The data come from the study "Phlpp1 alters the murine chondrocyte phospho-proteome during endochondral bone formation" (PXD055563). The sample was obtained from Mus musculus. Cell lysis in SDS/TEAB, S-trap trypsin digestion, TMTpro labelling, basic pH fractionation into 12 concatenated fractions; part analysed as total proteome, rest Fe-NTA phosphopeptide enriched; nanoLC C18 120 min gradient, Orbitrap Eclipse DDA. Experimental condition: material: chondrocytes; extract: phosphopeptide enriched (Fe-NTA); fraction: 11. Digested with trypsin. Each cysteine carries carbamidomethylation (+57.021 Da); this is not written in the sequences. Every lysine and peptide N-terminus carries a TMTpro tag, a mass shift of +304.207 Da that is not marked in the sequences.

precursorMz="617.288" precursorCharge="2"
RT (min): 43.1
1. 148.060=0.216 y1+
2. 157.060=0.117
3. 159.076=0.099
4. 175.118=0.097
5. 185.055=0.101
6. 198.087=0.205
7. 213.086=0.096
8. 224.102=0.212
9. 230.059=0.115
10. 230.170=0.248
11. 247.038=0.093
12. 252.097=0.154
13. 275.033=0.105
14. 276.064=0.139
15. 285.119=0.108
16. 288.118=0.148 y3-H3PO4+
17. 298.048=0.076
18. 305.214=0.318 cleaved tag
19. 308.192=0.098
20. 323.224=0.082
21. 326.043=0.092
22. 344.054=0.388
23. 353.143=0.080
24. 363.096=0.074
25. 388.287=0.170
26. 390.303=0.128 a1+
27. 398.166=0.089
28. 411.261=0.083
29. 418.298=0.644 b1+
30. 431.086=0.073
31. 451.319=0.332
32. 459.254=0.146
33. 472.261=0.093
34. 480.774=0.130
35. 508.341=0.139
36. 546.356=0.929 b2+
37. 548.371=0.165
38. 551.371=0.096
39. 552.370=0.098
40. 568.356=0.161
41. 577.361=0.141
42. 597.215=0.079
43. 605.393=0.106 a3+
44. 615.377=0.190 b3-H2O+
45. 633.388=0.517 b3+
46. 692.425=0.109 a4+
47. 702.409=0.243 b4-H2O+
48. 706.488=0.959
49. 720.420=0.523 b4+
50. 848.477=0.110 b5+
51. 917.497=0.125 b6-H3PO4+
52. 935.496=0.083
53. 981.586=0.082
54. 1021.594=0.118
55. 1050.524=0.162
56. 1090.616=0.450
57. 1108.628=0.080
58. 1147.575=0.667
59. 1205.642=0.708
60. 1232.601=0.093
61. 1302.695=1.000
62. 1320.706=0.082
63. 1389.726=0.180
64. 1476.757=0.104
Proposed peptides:
1) IQSSQS[Phospho]AE 0.99
Taxon: Mus musculus
Precursor neutral mass: 1232.561 Da